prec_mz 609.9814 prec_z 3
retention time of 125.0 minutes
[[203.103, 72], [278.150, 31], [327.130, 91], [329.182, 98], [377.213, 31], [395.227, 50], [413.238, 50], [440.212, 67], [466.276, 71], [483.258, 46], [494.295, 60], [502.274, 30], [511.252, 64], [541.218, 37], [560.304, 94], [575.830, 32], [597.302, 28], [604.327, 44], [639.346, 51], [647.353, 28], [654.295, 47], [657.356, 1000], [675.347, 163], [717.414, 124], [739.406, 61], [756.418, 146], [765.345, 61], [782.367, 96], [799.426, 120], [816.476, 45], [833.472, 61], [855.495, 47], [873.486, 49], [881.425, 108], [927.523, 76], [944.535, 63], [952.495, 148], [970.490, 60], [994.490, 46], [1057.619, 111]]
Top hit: TEGSAGHMIQVLNLETK (90%)
Elemental formula: C77H130N22O27S; Monoisotopic mass: 1826.9196 Da; Error: +1.5 ppm; Share of listed intensity explained: 15%; Backbone bonds with an ion: 5 of 16; Observed mass: 1826.922 Da; Residues the ladder does not order: T1-M8, N13-K17
What each peak is: y5 604.327; y6 717.414; y7 816.476; y8 944.535; y9 1057.619; b15-NH3 2+ 782.367; a2 203.103

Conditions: Species listed for the study: Homo sapiens and Toxoplasma gondii RH. Experimental condition: strain: RH AP2XII-1 mAID / AP2XI-2 mAID; material: infected human foreskin fibroblast cells; genotype: AP2XII-1 and AP2XI-2 conditional double knockdown (auxin-inducible degron); treatment: indole-3-acetic acid (AP2 depletion); time: 48 h; medium: DMEM with 10% fetal bovine serum. The digestion used trypsin. Measurements were performed with Q Exactive HF as the instrument.